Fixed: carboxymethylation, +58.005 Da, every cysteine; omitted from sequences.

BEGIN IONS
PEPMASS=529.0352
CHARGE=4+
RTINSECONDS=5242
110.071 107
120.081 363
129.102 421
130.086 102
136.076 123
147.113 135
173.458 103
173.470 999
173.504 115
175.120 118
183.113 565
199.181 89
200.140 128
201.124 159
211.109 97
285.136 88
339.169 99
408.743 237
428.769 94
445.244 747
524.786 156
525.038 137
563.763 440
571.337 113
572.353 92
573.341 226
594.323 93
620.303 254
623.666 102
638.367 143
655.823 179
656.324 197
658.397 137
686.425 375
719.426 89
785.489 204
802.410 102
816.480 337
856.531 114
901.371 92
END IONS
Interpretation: QVQFHQGFGDLAVLKPSNK, probability 0.90
Molecular formula: C96H149N27O27 | Precursor error: +0.0 ppm | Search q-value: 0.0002 | Organism: Homo sapiens | Measured neutral mass: 2112.112 Da | Residues the ladder does not order: Q1-F8, G9-L11, P16-N18
Peak annotations: 147.11 (y1) | 445.24 (y4) | 573.34 (y5) | 686.43 (y6) | 785.49 (y7) | 856.53 (y8) | 428.77 (y8++) | 571.34 (y11++) | 129.10 (y1-H2O) | 130.09 (y1-NH3) | 211.11 (b2-NH3) | 339.17 (b3-NH3) | 563.76 (b10-H2O++) | 620.30 (b11-H2O++) | 655.82 (b12-H2O++) | 200.14 (a2) | 524.79 (precursor-NH3++++) | 285.14 (FH internal) | 110.07 (imm(H)) | 120.08 (imm(F)) | 525.04 (precursor-NH3++++ isotope) | 656.32 (b12-H2O++ isotope)

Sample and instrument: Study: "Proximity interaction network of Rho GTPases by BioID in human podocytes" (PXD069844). Sample origin: Homo sapiens. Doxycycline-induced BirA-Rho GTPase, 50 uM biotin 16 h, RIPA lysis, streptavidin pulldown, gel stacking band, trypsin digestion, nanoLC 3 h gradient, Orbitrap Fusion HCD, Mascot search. Sample details: material: immortalized podocytes, streptavidin pulldown; treatment: BioID bait Rac1; genotype: wild type. The sample was digested using trypsin. Note that the instrument was Orbitrap Fusion.